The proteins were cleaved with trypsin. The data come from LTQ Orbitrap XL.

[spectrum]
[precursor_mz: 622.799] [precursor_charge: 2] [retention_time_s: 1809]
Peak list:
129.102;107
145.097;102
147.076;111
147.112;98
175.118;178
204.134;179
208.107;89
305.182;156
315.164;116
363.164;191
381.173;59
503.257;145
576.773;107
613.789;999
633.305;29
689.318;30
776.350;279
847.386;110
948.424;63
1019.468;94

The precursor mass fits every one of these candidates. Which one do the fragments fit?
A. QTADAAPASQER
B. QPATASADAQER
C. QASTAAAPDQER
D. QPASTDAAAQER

Candidate B: QPATASADAQER.

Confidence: 99%
Labelled peaks:
m/z 175.12: y1
m/z 503.26: y4
m/z 689.32: y6
m/z 776.35: y7
m/z 847.39: y8
m/z 948.42: y9
m/z 1019.47: y10
m/z 208.11: b2-H2O
m/z 381.17: b4-NH3
m/z 613.79: precursor-H2O²⁺